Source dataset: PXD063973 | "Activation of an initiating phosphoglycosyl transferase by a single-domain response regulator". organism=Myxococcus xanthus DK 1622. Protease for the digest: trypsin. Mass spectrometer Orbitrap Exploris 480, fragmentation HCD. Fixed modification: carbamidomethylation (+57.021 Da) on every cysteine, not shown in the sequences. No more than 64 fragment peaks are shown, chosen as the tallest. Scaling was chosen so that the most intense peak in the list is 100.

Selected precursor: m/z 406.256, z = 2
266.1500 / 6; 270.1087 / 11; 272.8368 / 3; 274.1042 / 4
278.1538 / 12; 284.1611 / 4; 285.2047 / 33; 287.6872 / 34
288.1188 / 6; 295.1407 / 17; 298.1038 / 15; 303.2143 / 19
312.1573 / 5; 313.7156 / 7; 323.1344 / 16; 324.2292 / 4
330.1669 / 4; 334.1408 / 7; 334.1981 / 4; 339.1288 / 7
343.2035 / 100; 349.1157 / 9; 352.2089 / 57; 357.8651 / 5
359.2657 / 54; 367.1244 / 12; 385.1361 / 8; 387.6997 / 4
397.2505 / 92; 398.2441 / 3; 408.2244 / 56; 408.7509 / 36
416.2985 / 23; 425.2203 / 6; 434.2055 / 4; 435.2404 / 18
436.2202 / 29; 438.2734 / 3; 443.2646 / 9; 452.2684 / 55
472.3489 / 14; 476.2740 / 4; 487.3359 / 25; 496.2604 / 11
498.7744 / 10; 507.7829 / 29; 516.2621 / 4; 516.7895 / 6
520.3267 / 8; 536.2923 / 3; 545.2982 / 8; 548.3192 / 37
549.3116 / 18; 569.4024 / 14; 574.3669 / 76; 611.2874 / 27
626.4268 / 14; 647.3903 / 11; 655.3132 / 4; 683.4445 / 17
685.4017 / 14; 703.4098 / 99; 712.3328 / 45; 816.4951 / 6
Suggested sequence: QGGPILVK (prob. 0.99)
Calculated monoisotopic mass: 810.4963 Da; Matched intensity: 26%; Bond coverage: 5 of 7; Source protein: Pyruvate carboxylase (pyc, Q1D5L2)
Peaks accounted for: {"397.25": "precursor-18^2", "359.27": "y3", "548.32": "b6-18", "285.20": "y5^2", "436.22": "b5-17", "683.44": "y7", "323.13": "b4-17", "569.40": "y5", "626.43": "y6", "472.35": "y4", "647.39": "b7-18", "313.72": "y6^2", "324.23": "int(PIL)"}
Another precursor seems to contribute: EGESIESALKR/3 at m/z 406.88, with y2 303.21, y3 416.30, y4 487.34, y5 574.37, y6 703.41, y7 816.50